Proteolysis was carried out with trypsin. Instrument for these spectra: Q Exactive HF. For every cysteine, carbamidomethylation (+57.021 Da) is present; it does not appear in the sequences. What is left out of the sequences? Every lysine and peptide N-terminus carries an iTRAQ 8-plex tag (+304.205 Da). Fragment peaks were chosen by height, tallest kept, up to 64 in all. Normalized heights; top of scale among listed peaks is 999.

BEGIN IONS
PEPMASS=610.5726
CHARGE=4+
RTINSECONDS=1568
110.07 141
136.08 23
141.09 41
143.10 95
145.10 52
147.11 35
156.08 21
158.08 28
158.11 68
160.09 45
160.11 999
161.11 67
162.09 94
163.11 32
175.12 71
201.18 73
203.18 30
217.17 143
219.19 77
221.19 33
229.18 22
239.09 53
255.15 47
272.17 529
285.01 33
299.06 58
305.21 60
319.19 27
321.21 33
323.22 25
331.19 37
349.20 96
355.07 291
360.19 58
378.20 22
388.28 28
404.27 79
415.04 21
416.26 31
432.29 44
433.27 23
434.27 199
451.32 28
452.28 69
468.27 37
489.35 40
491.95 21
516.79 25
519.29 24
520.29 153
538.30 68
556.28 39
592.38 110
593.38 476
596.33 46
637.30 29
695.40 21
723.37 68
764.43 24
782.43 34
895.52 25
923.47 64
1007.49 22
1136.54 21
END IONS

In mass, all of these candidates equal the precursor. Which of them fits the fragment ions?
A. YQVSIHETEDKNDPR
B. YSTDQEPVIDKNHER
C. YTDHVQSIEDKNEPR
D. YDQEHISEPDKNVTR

A
b and y ions matched to peaks: 9 for A, 2 for B, 4 for C and 2 for D.

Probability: 0.99
Peak assignments:
y1	175.12
y2	272.17
b1	468.27
b2	596.33
b3	695.40
b4	782.43
b5	895.52
b6++	516.79
b13+++	723.37
y2-NH3	255.15
b4-H2O	764.43
imm. H	110.07
imm. Y	136.08